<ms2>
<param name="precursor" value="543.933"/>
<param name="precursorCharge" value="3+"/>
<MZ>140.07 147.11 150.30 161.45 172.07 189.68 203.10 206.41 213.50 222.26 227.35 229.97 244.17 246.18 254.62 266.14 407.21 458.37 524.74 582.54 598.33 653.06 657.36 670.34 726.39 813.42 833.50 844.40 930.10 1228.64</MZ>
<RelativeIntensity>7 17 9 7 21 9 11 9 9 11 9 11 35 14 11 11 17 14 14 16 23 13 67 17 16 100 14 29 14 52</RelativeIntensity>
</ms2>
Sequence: GNTETGASVSQTNHVK (0.90)
Mods: none
Chemical formula: C65H108N22O27
Backbone bonds with an ion: 7 of 15
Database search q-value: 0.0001
Source protein: Cyclin-dependent kinase 13 (Cdk13, Q69ZA1)
Protein's organism: Mus musculus
Order not shown by the fragments: G1-N2, T3-E4, T5-V9, T12-H14
Peak annotations:
* 147.11 = y1 +K
* 246.18 = y2 +V
* 598.33 = y5 +TNH
* 726.39 = y6 +Q
* 813.42 = y7 +S
* 407.21 = y7++
* 1228.64 = y12
* 172.07 = b2 +GN
* 670.34 = y13-H2O++

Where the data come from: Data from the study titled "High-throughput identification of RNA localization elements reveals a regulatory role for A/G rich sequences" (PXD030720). Derived from Mus musculus. The protein sample was treated with trypsin for digestion. Instrument = Q Exactive HF. Processing: isotope clusters collapsed and converted to charge 1; other peaks left as measured.